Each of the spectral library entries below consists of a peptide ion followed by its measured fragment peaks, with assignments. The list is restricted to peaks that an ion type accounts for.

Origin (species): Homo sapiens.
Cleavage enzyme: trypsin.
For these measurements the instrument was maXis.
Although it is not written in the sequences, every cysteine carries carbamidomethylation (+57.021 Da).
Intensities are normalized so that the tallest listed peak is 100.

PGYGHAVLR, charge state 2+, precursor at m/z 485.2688
	(300.14,5) "b_3-H2O"
	(326.70,10) "y_6++"
	(387.28,5) "y_3"
	(389.21,15) "b_8-H2O++"
	(458.32,26) "y_4"
	(512.22,5) "b_5"
	(595.38,19) "y_5"
	(652.39,47) "y_6"
	(815.45,55) "y_7"
	(872.47,36) "y_8"
	(969.53,100) "precursor"
Est. probability: 99%